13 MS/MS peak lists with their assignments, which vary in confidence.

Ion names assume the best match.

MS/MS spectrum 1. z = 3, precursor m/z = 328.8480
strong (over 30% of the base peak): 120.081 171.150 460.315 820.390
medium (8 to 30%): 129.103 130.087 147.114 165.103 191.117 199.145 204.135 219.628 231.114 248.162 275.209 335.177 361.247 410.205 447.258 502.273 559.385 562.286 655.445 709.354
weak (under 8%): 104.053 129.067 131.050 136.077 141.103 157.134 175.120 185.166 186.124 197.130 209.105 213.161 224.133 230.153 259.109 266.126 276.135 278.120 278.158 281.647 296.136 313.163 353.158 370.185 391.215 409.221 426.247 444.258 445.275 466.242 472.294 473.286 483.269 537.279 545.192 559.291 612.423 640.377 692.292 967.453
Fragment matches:
y1 147.114
y2 335.177
b2 209.105
b3 296.136
b4 409.221
b5 537.279
y1-H2O 129.103
y1-NH3 130.087
y4-NH3 559.291
b4-H2O 391.215
imm. M 104.053
Interpretation: AHSIQIM(+57.02)K
Confidence: 0.35
Runners-up: none

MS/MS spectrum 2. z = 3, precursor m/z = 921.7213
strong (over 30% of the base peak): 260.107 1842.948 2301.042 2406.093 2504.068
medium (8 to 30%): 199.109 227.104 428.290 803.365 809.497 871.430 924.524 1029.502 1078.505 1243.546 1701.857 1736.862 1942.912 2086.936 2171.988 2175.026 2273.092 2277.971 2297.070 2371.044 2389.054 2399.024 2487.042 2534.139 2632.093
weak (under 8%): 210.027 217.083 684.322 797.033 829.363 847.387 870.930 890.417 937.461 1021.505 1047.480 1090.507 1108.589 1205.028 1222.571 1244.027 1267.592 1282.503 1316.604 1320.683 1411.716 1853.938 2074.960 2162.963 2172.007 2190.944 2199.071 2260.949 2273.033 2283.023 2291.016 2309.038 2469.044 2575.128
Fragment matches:
y11 1282.503
y19 2190.944
y20 2277.971
y22 2504.068
y23 2575.128
y24 2632.093
b3 260.107
y2-H2O 217.083
y20-NH3 2260.949
y20-H3PO4^2 1090.507
y21-H3PO4 2309.038
y22-H3PO4 2406.093
y22-NH3 2487.042
y22-H2O^2 1243.546
y22-NH3^2 1244.027
y24-H3PO4 2534.139
y24-H3PO4^2 1267.592
internal-PE-CO 199.109
internal-PE 227.104
Interpretation: MGAPESGLAEYLFDKHTLGDS(+79.97)DNES
Confidence: 0.55
Runners-up: MGAPESGLAEYLFDKHTLGDSDNES(+79.97), probability 0.15; MGAPESGLAEYLFDKHT(+79.97)LGDSDNES, probability 0.10

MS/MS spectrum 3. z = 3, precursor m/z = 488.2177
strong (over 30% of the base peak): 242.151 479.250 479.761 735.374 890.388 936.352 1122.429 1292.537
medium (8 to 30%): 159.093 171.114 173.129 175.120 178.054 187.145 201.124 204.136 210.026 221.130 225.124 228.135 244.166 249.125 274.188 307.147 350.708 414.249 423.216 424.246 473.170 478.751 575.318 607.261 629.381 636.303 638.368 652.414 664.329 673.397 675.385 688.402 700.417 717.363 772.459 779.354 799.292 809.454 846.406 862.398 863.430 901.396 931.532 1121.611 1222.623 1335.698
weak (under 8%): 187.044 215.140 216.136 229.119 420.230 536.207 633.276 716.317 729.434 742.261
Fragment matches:
y1 204.136
y6 799.292
y7 936.352
y8 1122.429
y10 1292.537
b2 171.114
b3 228.135
imm. W 159.093
Interpretation: AVGIWHC(+57.02)GSC(+57.02)MK(+57.02)
Confidence: 0.20
Runners-up: AVGIWHC(+57.02)GSC(+57.02)M(+57.02)K, probability 0.15; AVGIWH(+57.02)C(+57.02)GSC(+57.02)MK, probability 0.05

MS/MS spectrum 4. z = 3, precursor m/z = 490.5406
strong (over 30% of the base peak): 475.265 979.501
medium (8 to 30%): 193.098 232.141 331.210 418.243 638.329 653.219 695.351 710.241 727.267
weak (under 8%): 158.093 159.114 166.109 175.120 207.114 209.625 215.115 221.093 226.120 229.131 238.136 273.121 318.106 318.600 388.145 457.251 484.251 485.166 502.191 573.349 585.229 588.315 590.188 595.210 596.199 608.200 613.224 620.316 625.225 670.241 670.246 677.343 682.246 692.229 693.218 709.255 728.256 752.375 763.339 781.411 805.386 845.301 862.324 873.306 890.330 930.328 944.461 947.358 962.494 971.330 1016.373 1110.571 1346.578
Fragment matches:
y1 175.120
y2 232.141
y3 331.210
y3^2 166.109
y4 418.243
y4^2 209.625
y5 475.265
y5^2 238.136
y6 638.329
y7 695.351
y8 752.375
b5 590.188
y1-NH3 158.093
y2-NH3 215.115
y5-H2O 457.251
y5-H2O^2 229.131
y6-H2O 620.316
y7-H2O 677.343
internal-GY-CO 193.098
internal-GY 221.093
Interpretation: (+57.02)-DGMDNQGGYGSVGR
Confidence: 0.65
Runners-up: none

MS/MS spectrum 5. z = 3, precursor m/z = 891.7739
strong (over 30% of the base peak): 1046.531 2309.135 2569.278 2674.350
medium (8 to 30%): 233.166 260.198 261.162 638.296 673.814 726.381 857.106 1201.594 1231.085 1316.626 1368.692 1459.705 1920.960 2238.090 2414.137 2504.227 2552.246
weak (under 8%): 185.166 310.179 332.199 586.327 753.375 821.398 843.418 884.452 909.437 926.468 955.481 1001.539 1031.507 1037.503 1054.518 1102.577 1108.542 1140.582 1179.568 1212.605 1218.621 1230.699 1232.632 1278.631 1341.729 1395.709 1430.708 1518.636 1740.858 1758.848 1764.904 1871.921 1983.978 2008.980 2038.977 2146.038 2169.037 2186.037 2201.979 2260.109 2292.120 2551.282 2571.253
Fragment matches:
y2 260.198
y10 1232.632
y11 1395.709
y18 1920.960
y23^2 1231.085
b7 753.375
b13 1179.568
b14 1278.631
b20 2038.977
b21 2186.037
b23 2414.137
y7-NH3 884.452
y20-NH3 2169.037
a2 185.166
Interpretation: LVSGMQHPGSAGGVYETTQ(+0.98)HFIDIK
Confidence: 0.50
Runners-up: none

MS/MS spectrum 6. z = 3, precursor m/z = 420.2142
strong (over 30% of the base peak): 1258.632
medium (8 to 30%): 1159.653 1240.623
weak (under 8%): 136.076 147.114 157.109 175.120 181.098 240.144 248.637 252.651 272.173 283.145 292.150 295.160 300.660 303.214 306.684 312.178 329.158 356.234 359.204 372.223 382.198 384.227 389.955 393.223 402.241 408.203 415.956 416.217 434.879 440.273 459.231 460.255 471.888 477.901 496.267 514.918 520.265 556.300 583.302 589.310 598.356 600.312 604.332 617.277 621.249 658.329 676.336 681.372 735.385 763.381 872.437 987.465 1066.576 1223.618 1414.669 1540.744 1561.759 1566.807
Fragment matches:
y1 175.120
y3 359.204
y4 496.267
y4^2 248.637
y5 583.302
y5^2 292.150
b2 272.173
b5 589.310
b5^2 295.160
b6 676.336
b7 763.381
b9 987.465
y1-H2O 157.109
y5-H2O^2 283.145
b6-H2O 658.329
a7 735.385
precursor 1258.632
imm. Y 136.076
Interpretation: SR(+28.03)PYGSSHSPR
Confidence: 0.85
Runners-up: none
Error: -0.5 ppm
Cleavages seen: 7 of 10

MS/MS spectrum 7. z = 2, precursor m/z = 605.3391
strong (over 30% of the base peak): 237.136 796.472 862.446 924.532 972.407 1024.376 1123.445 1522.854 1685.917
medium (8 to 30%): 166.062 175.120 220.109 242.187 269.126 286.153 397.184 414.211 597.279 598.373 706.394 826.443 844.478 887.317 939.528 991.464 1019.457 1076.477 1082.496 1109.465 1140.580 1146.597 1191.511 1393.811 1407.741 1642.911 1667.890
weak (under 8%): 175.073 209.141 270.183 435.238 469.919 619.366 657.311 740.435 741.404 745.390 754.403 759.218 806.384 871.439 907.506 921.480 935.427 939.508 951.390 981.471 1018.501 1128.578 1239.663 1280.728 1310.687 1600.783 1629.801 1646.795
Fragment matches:
y1 175.120
y5 598.373
y7 796.472
y8 924.532
b2 286.153
b3 414.211
y8-NH3 907.506
b2-NH3 269.126
b3-NH3 397.184
Interpretation: NK(+43.01)QPTPVNIR
Confidence: 0.35
Runners-up: none

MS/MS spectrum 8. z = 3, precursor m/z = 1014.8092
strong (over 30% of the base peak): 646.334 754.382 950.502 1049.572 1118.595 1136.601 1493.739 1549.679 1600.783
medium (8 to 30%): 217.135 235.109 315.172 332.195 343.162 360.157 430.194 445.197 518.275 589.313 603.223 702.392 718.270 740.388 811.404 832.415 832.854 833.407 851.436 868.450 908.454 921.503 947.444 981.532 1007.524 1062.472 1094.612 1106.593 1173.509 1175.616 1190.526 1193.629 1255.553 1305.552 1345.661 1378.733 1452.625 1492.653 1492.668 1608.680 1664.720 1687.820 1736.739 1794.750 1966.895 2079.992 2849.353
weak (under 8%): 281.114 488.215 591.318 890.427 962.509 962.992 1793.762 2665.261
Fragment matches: -
Interpretation: unidentified

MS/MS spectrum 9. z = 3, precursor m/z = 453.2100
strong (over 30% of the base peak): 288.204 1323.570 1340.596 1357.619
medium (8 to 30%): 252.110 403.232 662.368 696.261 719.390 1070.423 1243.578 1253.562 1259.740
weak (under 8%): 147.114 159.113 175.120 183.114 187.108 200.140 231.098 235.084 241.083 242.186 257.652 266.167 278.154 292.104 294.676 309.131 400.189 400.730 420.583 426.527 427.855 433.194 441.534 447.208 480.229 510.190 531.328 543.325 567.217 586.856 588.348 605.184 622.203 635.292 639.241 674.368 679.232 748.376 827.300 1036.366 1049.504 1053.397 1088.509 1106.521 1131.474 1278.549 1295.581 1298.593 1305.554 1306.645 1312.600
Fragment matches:
y1 175.120
y2 288.204
y3 403.232
y4 531.328
y4^2 266.167
y5 662.368
y8 1106.521
y9 1243.578
b2 252.110
b4 567.217
b5 696.261
b6 827.300
b8 1070.423
y4-NH3^2 257.652
y8-H2O 1088.509
b2-NH3 235.084
b5-NH3 679.232
b8-NH3 1053.397
precursor-H2O^3 447.208
precursor 1357.619
Interpretation: NHE(+57.02)EEMKDLR
Confidence: 0.25
Runners-up: NHEE(+57.02)EMKDLR, probability 0.25; NHEEEM(+57.02)KDLR, probability 0.10; NHEEE(+57.02)MKDLR, probability 0.05

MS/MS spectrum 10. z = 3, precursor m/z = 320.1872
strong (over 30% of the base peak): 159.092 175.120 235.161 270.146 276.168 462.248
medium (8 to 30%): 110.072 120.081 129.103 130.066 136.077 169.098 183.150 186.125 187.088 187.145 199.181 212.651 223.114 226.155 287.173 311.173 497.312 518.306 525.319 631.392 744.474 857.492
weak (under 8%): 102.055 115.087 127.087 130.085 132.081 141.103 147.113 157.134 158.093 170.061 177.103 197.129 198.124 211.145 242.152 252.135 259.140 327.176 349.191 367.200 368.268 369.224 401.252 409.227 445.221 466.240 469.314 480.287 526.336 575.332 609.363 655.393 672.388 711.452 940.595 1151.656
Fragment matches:
y1 175.120
y2 276.168
y3 462.248
y4 575.332
y5 672.388
b2 287.173
b4 497.312
y1-NH3 158.093
y2-NH3 259.140
y3-NH3 445.221
y3-NH3^2 223.114
b2-NH3 270.146
b3-NH3 367.200
b4-NH3 480.287
a4 469.314
internal-PI-CO 183.150
internal-PI 211.145
imm. W 159.092
Interpretation: TK(+57.02)PIWTR
Confidence: 0.45
Runners-up: (+57.02)-TKPIWTR, probability 0.30

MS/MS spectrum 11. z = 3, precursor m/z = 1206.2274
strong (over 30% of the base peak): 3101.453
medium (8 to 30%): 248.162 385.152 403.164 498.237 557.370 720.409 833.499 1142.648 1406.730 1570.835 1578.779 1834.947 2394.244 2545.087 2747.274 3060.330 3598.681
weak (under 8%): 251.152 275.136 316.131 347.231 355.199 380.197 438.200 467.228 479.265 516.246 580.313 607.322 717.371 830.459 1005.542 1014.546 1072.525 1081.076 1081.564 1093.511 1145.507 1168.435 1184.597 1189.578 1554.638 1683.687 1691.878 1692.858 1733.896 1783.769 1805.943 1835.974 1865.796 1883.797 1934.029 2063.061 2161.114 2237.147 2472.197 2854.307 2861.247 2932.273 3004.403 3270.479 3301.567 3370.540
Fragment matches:
y2 248.162
y3 347.231
y5 557.370
y9 1014.546
y10 1142.648
y14 1570.835
y15 1733.896
y16 1834.947
y17 1934.029
y18 2063.061
y21 2472.197
y23 2747.274
y25 3004.403
y26 3101.453
y28 3301.567
b3 316.131
b4 403.164
b5 516.246
b10 1145.507
b13 1554.638
b14 1683.687
b16 1883.797
b24 2861.247
b25 2932.273
b26 3060.330
b28 3270.479
b4-H2O 385.152
b5-H2O 498.237
b16-H2O 1865.796
internal-PEK 355.199
Interpretation: AN(-17.03)FSLPEKC(+57.02)DYMDEVTYGELEKEEAQPIVTK
Confidence: 0.70
Runners-up: none

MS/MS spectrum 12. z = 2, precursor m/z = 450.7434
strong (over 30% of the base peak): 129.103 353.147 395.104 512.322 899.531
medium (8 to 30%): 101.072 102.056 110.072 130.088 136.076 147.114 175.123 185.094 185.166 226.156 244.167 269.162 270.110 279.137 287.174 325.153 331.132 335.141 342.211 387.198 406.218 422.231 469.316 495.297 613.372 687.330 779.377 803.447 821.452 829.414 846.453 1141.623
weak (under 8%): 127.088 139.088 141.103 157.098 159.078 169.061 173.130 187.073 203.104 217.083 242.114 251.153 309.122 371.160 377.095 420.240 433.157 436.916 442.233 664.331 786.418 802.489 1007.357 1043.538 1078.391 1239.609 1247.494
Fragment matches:
y1 147.114
y2 244.167
y4 512.322
y5 613.372
b2 187.073
y1-H2O 129.103
y1-NH3 130.088
y2-H2O 226.156
y4-NH3 495.297
b2-H2O 169.061
b3-H2O 270.110
b4-H2O 371.160
a1 102.056
a2 159.078
precursor-NH3^2 442.233
Interpretation: EGTTPK(+43.01)PK
Confidence: 0.85
Runners-up: none
Error: +1.1 ppm
Cleavages seen: 5 of 7

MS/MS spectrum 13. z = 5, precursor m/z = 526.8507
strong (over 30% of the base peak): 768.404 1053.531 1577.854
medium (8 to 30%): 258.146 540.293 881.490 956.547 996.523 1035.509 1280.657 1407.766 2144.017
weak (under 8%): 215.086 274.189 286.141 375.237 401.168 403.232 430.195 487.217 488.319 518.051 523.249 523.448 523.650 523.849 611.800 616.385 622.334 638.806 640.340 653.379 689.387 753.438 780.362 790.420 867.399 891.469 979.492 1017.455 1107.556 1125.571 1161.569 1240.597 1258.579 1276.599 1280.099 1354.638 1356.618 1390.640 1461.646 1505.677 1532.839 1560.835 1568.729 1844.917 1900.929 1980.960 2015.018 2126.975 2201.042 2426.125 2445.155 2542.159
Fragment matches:
y3 375.237
y4 488.319
y5 616.385
y6 753.438
y8 996.523
y9 1125.571
y10 1240.597
y11 1354.638
y13 1568.729
y16 1980.960
y17 2144.017
b4 487.217
b9 1161.569
b10 1276.599
b10^2 638.806
b11 1390.640
b12 1505.677
y8-NH3 979.492
y9-H2O 1107.556
y10-H2O^2 611.800
y17-NH3 2126.975
b10-H2O 1258.579
precursor-H2O^5 523.249
precursor-NH3^5 523.448
precursor-NH3^5 M+1 523.650
precursor-NH3^5 M+2 523.849
Interpretation: (+57.02)-ADKDYHFKVDNDENEHQLSLR
Confidence: 0.20
Runners-up: ADKDYHFK(+57.02)VDNDENEHQLSLR, probability 0.20; ADK(+57.02)DYHFKVDNDENEHQLSLR, probability 0.20; ADKDYH(+57.02)FKVDNDENEHQLSLR, probability 0.05

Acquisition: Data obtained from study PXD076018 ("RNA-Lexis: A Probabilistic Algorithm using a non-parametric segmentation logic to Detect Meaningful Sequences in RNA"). The sample analysed here came from Homo sapiens. Enzyme: trypsin. Recorded on Orbitrap Exploris 480. Fragment peaks have been charge-reduced to 1+ wherever their charge could be determined.